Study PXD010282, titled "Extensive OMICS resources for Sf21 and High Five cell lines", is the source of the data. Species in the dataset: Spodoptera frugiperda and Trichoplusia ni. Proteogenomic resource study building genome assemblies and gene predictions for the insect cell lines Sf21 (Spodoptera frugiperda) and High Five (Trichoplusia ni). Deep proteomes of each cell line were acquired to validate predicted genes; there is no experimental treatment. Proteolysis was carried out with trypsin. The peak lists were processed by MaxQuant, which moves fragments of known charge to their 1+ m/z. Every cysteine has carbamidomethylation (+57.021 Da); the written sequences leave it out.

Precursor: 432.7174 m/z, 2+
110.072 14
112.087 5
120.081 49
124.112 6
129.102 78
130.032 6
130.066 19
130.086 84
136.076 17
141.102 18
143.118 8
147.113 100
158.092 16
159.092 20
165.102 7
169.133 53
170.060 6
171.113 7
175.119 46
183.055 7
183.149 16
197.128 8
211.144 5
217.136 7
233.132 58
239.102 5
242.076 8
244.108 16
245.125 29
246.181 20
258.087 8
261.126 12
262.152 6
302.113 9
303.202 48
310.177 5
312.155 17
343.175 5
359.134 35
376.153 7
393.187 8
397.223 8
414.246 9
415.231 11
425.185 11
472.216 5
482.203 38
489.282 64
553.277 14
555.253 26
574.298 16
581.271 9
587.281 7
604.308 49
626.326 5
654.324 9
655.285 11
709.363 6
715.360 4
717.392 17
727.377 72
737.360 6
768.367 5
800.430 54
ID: M[Oxidation]LDWGVK
Chance of being right: 0.99
Modified residues: oxidation on M1
Monoisotopic mass: 863.4211 Da
Intensity explained: 49%
Bond coverage: 6 of 6
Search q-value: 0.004
Interpreted peaks:
mz,ion
129.102,y1-H2O
130.086,y1-NH3
147.113,y1
159.092,imm. W
197.128,b2-CH4SO
233.132,a2
246.181,y2
261.126,b2
303.202,y3
312.155,b3-CH4SO
343.175,WGV internal
359.134,DWG internal
376.153,b3
472.216,LDWG internal
489.282,y4
555.253,b5-CH4SO
587.281,y5-NH3
604.308,y5
654.324,b6-CH4SO
717.392,y6